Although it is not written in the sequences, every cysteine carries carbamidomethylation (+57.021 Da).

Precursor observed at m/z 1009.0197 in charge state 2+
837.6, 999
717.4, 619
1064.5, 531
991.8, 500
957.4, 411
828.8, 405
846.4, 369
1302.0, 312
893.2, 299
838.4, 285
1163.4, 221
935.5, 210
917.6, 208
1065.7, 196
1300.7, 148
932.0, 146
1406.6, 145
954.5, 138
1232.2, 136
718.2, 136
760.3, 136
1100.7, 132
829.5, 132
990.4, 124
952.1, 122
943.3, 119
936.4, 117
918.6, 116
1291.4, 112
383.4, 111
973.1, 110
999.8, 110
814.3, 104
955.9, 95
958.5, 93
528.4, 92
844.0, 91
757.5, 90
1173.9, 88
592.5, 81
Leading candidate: ITEPGIDKVFAEPTSEQR (confident, 99%)
Monoisotopic mass: 2016.0164 Da
Precursor error: +4.2 ppm
Share of listed intensity explained: 49%
Source protein: 40S ribosomal protein S3 (M408DRAFT_57118, A0A0C3AHJ7)
Protein's organism: Serendipita vermifera
Specificity: one end was not made by the enzyme
Residues the ladder does not order: I1-E3, P4-G5, P13-R18
Identified fragments: 717.4 is y6, 846.4 is y7 +E, 917.6 is y8 +A, 1064.5 is y9 +F, 1163.4 is y10 +V, 1291.4 is y11 +K, 1406.6 is y12 +D, 760.3 is y13²⁺ +I, 837.6 is y15²⁺ +PG, 1100.7 is b10, 1300.7 is b12 +AE, 935.5 is b9-H2O, 999.8 is precursor-H2O²⁺, 918.6 is y8+i, 936.4 is b9-H2O+i

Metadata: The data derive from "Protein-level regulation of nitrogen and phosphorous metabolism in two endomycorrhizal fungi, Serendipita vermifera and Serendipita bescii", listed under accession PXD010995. Sample species: Serendipita vermifera MAFF 305830. Sample conditions: method: 2D LC-MS/MS, LTQ Orbitrap. Protease used: trypsin. Low-resolution MS/MS; allow 0.5 m/z on fragment masses.